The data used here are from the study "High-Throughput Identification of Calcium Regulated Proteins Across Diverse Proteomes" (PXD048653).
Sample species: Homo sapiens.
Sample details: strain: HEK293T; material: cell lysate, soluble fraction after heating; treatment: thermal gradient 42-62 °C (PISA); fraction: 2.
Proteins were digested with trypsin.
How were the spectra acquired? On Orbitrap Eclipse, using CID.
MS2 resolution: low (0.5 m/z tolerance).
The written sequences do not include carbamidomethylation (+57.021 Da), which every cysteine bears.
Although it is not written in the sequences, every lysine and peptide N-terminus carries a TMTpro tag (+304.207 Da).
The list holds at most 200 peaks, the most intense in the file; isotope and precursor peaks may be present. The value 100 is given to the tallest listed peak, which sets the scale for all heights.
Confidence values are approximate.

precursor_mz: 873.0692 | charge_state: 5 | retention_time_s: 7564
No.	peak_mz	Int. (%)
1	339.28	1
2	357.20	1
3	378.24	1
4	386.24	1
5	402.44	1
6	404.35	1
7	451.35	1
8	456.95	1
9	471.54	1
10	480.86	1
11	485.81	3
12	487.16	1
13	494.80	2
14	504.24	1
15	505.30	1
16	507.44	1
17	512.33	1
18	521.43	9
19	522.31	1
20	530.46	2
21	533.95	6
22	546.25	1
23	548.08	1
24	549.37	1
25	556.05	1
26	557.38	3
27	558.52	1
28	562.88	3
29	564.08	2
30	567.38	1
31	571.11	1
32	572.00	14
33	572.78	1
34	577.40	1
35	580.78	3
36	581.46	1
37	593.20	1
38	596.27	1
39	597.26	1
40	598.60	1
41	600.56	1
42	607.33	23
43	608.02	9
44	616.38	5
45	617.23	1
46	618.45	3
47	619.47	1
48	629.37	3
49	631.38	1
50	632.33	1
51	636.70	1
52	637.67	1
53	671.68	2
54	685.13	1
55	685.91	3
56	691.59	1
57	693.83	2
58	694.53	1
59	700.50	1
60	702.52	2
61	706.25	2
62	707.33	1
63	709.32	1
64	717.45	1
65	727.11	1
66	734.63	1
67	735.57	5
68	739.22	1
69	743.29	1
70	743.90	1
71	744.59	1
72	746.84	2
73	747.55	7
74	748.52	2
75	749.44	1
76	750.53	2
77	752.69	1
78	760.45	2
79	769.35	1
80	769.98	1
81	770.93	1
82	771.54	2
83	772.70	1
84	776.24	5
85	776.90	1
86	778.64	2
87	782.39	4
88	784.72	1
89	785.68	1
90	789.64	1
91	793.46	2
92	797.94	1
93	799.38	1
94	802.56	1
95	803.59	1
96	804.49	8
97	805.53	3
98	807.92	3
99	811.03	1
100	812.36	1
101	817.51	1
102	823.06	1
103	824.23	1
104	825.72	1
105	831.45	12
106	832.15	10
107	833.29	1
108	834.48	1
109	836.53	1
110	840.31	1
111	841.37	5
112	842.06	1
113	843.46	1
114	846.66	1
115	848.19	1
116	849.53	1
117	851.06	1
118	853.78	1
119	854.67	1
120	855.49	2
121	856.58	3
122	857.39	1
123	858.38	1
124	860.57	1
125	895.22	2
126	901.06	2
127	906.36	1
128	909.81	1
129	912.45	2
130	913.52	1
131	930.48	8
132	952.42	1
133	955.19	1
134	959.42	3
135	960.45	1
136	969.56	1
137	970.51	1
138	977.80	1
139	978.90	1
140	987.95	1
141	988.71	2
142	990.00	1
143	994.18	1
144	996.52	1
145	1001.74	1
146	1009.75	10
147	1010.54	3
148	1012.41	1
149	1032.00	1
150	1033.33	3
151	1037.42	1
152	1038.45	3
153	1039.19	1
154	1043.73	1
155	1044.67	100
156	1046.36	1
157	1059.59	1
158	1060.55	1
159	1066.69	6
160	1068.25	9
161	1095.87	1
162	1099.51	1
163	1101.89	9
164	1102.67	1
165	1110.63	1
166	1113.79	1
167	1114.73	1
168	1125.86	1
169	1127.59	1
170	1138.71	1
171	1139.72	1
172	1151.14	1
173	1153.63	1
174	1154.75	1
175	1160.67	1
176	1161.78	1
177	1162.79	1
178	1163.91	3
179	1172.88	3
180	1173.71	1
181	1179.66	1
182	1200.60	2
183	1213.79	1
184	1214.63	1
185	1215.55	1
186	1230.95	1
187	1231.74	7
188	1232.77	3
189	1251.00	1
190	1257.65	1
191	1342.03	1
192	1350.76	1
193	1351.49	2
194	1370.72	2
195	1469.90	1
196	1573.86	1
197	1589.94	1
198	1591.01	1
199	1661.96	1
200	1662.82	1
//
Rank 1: VTLEGPSATAPASSPGLAKPQMPPGPCSPGPLAQLQSR (prob. 99%)
Molecular formula: C178[13C]14H316N48[15N]4O58S2
Theoretical neutral mass: 4360.3169 Da
Precursor mass error: -1.7 ppm
Backbone bonds with an ion: 10 of 37
Protein match: Coiled-coil and C2 domain-containing protein 1A (CC2D1A, Q6P1N0)
Measured neutral mass: 4360.310 Da
Order taken from the database: V1-L3, P6-A8, P11-S14, P15-K19, P20-M22, P23-S28, P29-R38
Peak labels:
521.43: b8-H2O++
533.95: y10++
572.00: b9-H2O++
618.45: b3+
619.47: b3+ iso1
747.55: b4+
748.52: b4+ iso1
804.49: b5+
805.53: b5+ iso1
831.45: y16++
930.48: y24+++
1009.75: y19++
1044.67: y28+++
1066.69: y10+
1068.25: y29+++
1101.89: y30+++
1163.91: b19-H2O++
1172.88: b19++
1231.74: b10+
1232.77: b10+ iso1